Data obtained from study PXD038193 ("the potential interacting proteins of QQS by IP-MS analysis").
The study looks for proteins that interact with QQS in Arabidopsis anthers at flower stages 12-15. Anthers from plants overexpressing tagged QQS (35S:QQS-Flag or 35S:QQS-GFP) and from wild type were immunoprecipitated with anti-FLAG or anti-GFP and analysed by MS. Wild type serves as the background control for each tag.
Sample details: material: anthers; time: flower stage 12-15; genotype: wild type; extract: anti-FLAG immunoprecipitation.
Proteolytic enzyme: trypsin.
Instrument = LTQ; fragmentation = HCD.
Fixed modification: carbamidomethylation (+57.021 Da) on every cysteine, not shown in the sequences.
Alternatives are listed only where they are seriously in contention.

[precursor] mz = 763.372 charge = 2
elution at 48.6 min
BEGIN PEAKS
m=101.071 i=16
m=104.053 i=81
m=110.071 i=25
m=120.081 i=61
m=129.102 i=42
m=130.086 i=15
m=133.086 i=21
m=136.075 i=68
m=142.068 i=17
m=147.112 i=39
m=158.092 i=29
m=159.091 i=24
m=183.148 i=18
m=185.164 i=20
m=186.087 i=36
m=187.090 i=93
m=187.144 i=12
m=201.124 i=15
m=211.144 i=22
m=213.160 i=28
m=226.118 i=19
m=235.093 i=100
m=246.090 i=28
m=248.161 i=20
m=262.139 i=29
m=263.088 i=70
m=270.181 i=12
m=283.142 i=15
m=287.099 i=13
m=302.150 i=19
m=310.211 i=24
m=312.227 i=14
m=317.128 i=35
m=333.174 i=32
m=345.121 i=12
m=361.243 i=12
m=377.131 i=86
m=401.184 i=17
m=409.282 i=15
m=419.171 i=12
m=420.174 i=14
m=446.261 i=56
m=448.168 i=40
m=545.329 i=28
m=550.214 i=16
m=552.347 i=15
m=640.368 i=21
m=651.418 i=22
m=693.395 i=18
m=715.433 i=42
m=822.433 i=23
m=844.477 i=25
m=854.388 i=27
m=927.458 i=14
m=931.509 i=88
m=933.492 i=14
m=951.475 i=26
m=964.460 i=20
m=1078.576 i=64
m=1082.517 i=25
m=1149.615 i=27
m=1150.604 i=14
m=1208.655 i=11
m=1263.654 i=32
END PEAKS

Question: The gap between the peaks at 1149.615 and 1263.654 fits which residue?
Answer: The distance between the peaks is 114.039, which fits the residue mass of asparagine (N), 114.043.

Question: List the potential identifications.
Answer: MMNAFSEGLVLADK, 99%

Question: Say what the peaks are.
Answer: 235.093 [a2]; 931.509 [y9]; 377.131 [b3]; 104.053 [imm. M]; 263.088 [b2]; 1078.576 [y10]; 120.081 [imm. F]; 446.261 [y4]; 129.102 [y1-H2O]; 715.433 [y7]; 448.168 [b4]; 147.112 [y1]; 186.087 [int. NA]; 317.128 [int. MNA]; 333.174 [y3]; 1263.654 [y12]; 262.139 [y2]; 158.092 [int. NA-CO]; 213.160 [int. LV]; 545.329 [y5]; 246.090 [int. MN]; 1149.615 [y11]; 844.477 [y8]; 185.164 [int. LV-CO]; 130.086 [y1-NH3]; 420.174 [a4]; 270.181 [int. GLV]